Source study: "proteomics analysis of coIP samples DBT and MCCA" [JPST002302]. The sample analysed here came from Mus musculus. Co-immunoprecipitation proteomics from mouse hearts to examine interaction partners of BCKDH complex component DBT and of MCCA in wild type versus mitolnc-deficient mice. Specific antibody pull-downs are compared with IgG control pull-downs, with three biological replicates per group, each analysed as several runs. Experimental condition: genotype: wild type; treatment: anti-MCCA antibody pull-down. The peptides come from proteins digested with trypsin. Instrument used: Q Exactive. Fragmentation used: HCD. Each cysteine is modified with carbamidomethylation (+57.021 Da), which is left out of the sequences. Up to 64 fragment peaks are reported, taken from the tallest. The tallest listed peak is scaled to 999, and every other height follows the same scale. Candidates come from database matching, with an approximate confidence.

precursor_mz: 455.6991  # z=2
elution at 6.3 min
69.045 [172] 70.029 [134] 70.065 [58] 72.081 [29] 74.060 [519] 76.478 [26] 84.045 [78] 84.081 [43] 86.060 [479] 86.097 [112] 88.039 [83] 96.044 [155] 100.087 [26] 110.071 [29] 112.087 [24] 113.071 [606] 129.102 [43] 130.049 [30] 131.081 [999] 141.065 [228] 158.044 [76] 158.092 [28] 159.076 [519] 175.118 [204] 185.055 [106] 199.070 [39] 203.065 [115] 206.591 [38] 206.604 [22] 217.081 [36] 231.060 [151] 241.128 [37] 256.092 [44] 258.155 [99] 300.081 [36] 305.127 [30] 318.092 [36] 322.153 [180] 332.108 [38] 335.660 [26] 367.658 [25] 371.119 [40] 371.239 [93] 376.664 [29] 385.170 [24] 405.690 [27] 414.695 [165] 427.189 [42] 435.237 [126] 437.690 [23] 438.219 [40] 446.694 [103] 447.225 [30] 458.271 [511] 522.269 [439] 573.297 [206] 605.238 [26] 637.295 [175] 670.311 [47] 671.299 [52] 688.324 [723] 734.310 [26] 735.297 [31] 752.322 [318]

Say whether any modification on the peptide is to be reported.
Yes, it carries deamidation on N3 and oxidation on M7.

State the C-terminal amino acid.
Arginine, i.e. R.

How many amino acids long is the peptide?
Length: 8 residues.

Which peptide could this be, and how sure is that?
GTN(deam)DSLM(ox)R
Estimated probability: 99%
Runners-up: nothing close

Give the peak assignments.
74.06: T immonium | 86.10: L/I immonium | 88.04: D immonium | 112.09: R-NH3 immonium | 131.08: a2 | 141.07: b2-H2O | 158.09: y1-NH3 | 159.08: b2 | 175.12: y1 | 185.06: DS-H2O internal | 199.07: TN(deam)-H2O internal | 203.07: DS internal | 217.08: TN(deam) internal | 231.06: N(deam)D internal | 256.09: b3-H2O | 258.16: y2-CH4SO | 300.08: N(deam)DS-H2O internal | 305.13: y2-NH3 | 318.09: N(deam)DS internal | 322.15: y2 | 332.11: TN(deam)D internal | 367.66: y6-H2O++ | 371.12: b4-H2O | 371.24: y3-CH4SO | 376.66: y6++ | 427.19: y7++ | 435.24: y3 | 446.69: precursor-H2O++ | 458.27: y4-CH4SO | 522.27: y4 | 573.30: y5-CH4SO | 637.30: y5 | 688.32: y6-CH4SO | 734.31: y6-H2O | 735.30: y6-NH3 | 752.32: y6

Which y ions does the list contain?
y1, y2, y3, y4, y5, y6 and y7.